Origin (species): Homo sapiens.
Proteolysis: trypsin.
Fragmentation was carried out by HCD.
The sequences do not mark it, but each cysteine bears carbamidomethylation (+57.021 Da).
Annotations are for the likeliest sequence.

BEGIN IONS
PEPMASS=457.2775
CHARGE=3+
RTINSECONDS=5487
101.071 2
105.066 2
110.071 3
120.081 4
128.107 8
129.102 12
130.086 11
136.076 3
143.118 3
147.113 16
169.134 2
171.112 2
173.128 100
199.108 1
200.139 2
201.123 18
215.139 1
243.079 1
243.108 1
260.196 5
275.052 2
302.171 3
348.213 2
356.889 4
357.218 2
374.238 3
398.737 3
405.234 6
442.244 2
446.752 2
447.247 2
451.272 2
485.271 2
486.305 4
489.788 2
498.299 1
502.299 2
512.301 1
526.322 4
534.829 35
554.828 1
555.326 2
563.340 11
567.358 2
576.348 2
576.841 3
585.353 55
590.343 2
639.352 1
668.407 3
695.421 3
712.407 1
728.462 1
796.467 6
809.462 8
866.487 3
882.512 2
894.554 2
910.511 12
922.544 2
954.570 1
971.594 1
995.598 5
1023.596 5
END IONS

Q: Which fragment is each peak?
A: 147.113 = y1+, 260.196 = y2+, 374.238 = y3+, 502.299 = y4+, 728.462 = y6+, 971.594 = y8+, 486.305 = y8++, 534.829 = y9++, 356.889 = y9+++, 585.353 = y10++, 201.123 = b2+, 302.171 = b3+, 129.102 = y1-H2O+, 130.086 = y1-NH3+, 485.271 = y4-NH3+, 954.570 = y8-NH3+, 576.348 = y10-H2O++, 576.841 = y10-NH3++, 489.788 = b9-H2O++, 173.128 = a2+, 451.272 = precursor-H2O+++, 171.112 = internal TP-CO, 199.108 = internal TP, 215.139 = internal IT, 243.108 = internal QN, 442.244 = internal TPSR, 567.358 = internal PSRIL, 695.421 = internal PSRILQ, 101.071 = Q immonium

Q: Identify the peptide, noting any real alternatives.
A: SITPSRILQNIK - 99%